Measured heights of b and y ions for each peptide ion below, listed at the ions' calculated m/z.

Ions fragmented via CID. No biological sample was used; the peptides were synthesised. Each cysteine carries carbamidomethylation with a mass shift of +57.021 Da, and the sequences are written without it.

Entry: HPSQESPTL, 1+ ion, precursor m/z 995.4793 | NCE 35
m/z:330.202 relInt:30 id:y3
m/z:417.234 relInt:13 id:y4
m/z:450.210 relInt:1 id:b4
m/z:546.277 relInt:4 id:y5
m/z:579.252 relInt:5 id:b5
m/z:666.284 relInt:15 id:b6
m/z:674.336 relInt:14 id:y6
m/z:761.368 relInt:100 id:y7
m/z:763.337 relInt:5 id:b7
m/z:858.420 relInt:86 id:y8
m/z:864.385 relInt:6 id:b8

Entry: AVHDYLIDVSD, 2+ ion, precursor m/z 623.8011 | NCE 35
m/z:221.077 relInt:33 id:y2
m/z:320.145 relInt:5 id:y3
m/z:423.199 relInt:2 id:b4
m/z:435.172 relInt:22 id:y4
m/z:464.232 relInt:11 id:b8(2+)
m/z:513.766 relInt:51 id:b9(2+)
m/z:538.748 relInt:6 id:y9(2+)
m/z:548.256 relInt:17 id:y5
m/z:557.282 relInt:100 id:b10(2+)
m/z:586.262 relInt:8 id:b5
m/z:588.283 relInt:3 id:y10(2+)
m/z:661.340 relInt:2 id:y6
m/z:699.346 relInt:11 id:b6
m/z:812.430 relInt:62 id:b7
m/z:927.457 relInt:28 id:b8
m/z:1026.526 relInt:96 id:b9
m/z:1076.490 relInt:2 id:y9
m/z:1113.557 relInt:2 id:b10

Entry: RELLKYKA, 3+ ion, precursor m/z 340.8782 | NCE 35
m/z:218.150 relInt:4 id:y2
m/z:255.158 relInt:13 id:y4(2+)
m/z:286.151 relInt:40 id:b2
m/z:311.700 relInt:17 id:y5(2+)
m/z:368.242 relInt:36 id:y6(2+)
m/z:381.213 relInt:45 id:y3
m/z:399.235 relInt:72 id:b3
m/z:402.242 relInt:13 id:b6(2+)
m/z:466.290 relInt:100 id:b7(2+)
m/z:509.308 relInt:45 id:y4
m/z:512.319 relInt:55 id:b4
m/z:622.392 relInt:4 id:y5
m/z:640.414 relInt:13 id:b5

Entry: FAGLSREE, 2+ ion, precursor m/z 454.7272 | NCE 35
m/z:148.060 relInt:1 id:y1
m/z:219.113 relInt:36 id:b2
m/z:276.134 relInt:13 id:b3
m/z:277.103 relInt:3 id:y2
m/z:345.674 relInt:3 id:y6(2+)
m/z:381.193 relInt:4 id:y7(2+)
m/z:389.218 relInt:14 id:b4
m/z:433.204 relInt:11 id:y3
m/z:476.250 relInt:2 id:b5
m/z:520.236 relInt:58 id:y4
m/z:632.352 relInt:3 id:b6
m/z:633.320 relInt:8 id:y5
m/z:690.342 relInt:100 id:y6
m/z:761.394 relInt:12 id:b7